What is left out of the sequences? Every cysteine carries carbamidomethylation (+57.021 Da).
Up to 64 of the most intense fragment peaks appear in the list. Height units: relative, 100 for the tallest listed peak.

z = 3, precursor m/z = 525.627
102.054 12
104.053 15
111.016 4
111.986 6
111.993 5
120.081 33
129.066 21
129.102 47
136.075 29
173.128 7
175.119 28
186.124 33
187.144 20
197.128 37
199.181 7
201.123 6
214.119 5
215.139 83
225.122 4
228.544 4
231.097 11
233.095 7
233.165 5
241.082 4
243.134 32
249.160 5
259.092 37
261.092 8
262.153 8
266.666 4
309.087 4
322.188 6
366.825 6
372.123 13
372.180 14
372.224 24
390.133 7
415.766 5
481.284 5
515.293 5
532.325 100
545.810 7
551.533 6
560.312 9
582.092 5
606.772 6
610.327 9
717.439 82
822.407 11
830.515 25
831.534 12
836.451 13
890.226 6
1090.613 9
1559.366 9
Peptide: EIIEEMLGKPIFR 99%
Calculated monoisotopic mass: 1573.8538 Da; Bond coverage: 9 of 12; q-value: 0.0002; From protein: Lon protease (lon, S5ZQV9)
Assignments: 102.05 = a1+; 104.05 = Imm-M; 120.08 = Imm-F; 175.12 = y1+; 186.12 = int GK; 215.14 = a2+; 225.12 = b2-H2O+; 231.10 = int EE-CO; 233.10 = int EM-CO; 241.08 = int EE-H2O; 243.13 = b2+; 259.09 = int EE; 261.09 = int EM; 266.67 = y4++; 322.19 = y2+; 372.12 = int EEM-H2O; 372.18 = int IEE; 390.13 = int EEM; 415.77 = y7++; 481.28 = y8++; 515.29 = y4-NH3+; 532.33 = y4+; 545.81 = y9++; 610.33 = y10++; 717.44 = y6+; 830.52 = y7+; 1090.61 = y9+

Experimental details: Experimental condition: organism: Treponema pedis; material: cell pellet. Protease used: trypsin. What were the spectra measured on? Q Exactive.